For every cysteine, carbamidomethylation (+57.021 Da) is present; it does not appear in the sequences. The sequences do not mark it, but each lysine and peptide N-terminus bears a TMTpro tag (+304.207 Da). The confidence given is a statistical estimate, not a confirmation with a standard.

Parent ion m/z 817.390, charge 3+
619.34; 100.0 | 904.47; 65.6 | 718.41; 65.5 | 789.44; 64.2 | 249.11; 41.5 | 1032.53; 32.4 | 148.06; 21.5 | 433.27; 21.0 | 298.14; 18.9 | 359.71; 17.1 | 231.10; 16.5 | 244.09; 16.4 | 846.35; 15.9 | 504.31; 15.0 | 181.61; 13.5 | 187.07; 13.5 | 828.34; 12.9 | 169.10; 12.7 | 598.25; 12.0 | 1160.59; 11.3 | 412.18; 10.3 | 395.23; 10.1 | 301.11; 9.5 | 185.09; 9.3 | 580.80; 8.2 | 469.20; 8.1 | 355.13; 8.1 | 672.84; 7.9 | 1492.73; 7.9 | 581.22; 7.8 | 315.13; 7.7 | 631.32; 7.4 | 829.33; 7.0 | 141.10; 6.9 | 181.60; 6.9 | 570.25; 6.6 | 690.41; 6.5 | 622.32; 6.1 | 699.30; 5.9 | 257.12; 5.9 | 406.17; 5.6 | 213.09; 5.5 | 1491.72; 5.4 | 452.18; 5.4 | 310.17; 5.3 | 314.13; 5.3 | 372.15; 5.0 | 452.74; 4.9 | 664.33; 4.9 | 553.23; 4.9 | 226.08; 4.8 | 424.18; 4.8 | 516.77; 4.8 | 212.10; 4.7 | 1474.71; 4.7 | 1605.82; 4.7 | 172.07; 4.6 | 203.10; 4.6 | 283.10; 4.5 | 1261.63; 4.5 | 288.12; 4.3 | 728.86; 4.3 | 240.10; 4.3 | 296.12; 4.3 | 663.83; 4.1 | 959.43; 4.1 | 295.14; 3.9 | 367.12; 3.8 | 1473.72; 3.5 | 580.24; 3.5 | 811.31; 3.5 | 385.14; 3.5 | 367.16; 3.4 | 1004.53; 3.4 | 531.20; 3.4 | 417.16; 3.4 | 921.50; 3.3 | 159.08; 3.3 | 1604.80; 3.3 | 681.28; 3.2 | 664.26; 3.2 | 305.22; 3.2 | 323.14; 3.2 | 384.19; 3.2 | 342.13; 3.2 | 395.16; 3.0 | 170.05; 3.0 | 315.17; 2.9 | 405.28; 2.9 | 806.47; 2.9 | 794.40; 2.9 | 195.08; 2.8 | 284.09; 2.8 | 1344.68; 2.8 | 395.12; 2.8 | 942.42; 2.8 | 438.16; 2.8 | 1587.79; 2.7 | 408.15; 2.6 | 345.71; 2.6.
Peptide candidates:
* QADVADQQTTELPAENGETE (prob. 99%)
Modified residues: only the fixed ones | Explained intensity: 73% | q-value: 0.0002 | Protein: Non-histone chromosomal protein HMG-14 (Hmgn1, P18608) | Residues: 62-81 | Taxon: Mus musculus | Precursor neutral mass: 2449.148 Da | Specificity: one end was not made by the enzyme | Residues the ladder does not order: T10-E11, P13-E18
Labelled peaks: y1 = 148.06; y2 = 249.11; y8 = 846.35; y9 = 959.43; b1 = 433.27; b2 = 504.31; b3 = 619.34; b4 = 718.41; b5 = 789.44; b6 = 904.47; b7 = 1032.53; b8 = 1160.59; b9 = 1261.63; b11 = 1491.72; b12 = 1604.80; y2-H2O = 231.10; y4-H2O = 417.16; y5-H2O = 531.20; y8-H2O = 828.34; b10-H2O = 1344.68; b11-H2O = 1473.72; b12-NH3 = 1587.79; a1 = 405.28; a4 = 690.41; a7 = 1004.53; int(PA-CO) = 141.10; int(AD-CO) = 159.08; int(PA) = 169.10; int(NG) = 172.07; int(TT-H2O) = 185.09; int(AD) = 187.07; int(TT) = 203.10; int(DQ) = 244.09; int(QQ) = 257.12; int(ENG-H2O) = 283.10; int(GET) = 288.12; int(PAE) = 298.14; int(ENG) = 301.11; int(ADQ) = 315.13; int(DQQ) = 372.15; int(PAEN) = 412.18; int(PAENG) = 469.20; int(PAENGE) = 598.25; tag ion = 305.22; b11-H2O isotope = 1474.71; b11 isotope = 1492.73; b12 isotope = 1605.82

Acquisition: Biological source: Mus musculus. Experimental condition: multiplex: pooled TMTpro-16plex channels of mixed experimental conditions. Protease used: trypsin. The mass spectrometer used was Orbitrap Eclipse, with HCD as the fragmentation method.